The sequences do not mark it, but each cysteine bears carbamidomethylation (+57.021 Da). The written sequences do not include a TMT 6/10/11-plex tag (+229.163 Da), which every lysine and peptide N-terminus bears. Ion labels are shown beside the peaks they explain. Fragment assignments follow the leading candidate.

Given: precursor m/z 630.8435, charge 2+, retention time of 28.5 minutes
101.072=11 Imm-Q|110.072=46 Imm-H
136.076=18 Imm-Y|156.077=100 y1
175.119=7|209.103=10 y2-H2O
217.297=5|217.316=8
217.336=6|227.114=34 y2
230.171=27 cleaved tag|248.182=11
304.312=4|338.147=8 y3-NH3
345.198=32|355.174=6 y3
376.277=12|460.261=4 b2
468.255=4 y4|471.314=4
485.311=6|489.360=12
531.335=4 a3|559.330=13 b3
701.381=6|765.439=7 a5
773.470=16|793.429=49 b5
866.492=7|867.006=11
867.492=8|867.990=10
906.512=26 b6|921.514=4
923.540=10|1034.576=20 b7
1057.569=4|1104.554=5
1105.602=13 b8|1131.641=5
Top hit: ETVAYLQAH
Certainty: high, 99%
Next best: none in contention
Modifications: only the fixed ones; Monoisotopic mass: 1259.6713 Da; Mass error: +0.9 ppm; Share of listed intensity explained: 68%; Bonds covered: 6 of 8; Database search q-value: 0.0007; Protein: Rho GTPase activating protein 1 (Arhgap1, A0A0G2JYR5); Position in protein: 361-369; Specificity: one end was not made by the enzyme

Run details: Species of origin: Rattus norvegicus. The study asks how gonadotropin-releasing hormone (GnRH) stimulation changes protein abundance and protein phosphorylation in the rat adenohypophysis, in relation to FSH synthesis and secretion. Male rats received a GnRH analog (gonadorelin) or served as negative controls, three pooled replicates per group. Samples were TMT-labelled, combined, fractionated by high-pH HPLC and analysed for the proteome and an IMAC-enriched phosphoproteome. The sample: material: adenohypophysis; multiplexed conditions: negative control and GnRH (gonadorelin) treated. The protease used was trypsin. Spectra were acquired by HCD fragmentation; the instrument was Q Exactive HF.